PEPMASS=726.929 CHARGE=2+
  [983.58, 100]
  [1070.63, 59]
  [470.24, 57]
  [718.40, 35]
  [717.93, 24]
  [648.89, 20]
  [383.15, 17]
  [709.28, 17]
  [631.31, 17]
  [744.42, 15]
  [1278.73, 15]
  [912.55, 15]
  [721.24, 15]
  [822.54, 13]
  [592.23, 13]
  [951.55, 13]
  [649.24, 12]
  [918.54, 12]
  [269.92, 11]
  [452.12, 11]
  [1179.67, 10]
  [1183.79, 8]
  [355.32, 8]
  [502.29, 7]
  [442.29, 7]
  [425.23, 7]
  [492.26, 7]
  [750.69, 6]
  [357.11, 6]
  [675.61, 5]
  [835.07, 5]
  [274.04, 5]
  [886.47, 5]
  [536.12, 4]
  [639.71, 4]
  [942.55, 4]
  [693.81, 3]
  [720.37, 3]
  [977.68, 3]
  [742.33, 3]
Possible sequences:
* GVLLSPAAIEEVVR (99%)
Modified residues: none
Molecular formula: C65H113N17O20
Theoretical neutral mass: 1451.8348 Da
Cleavages seen: 10 of 13
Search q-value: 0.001
Protein's organism: Desulfobacula toluolica
Neutral mass: 1451.843 Da
Labelled peaks: 274.04 = y2, 383.15 = b4, 442.29 = a5, 470.24 = b5, 492.26 = y9(2+), 502.29 = y4, 592.23 = y11(2+), 631.31 = y5, 648.89 = y12(2+), 709.28 = b8, 718.40 = parent-18(2+), 744.42 = y6, 822.54 = b9, 886.47 = y8, 951.55 = b10, 983.58 = y9, 1070.63 = y10, 1179.67 = b12, 1183.79 = y11, 1278.73 = b13

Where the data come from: organism=Desulfobacula toluolica Tol2. The study compares proteomes of the sulfate-reducing bacterium Desulfobacula toluolica Tol2 grown on different organic substrates, as part of a comparative proteogenomic analysis of six Desulfobacteraceae members. Soluble proteins were analysed by gel-free shotgun proteomics for each substrate condition. The proteins underwent trypsin digestion. Spectrometer: Bruker Daltonics amaZon series. Expect fragment mass errors of up to 0.5 m/z.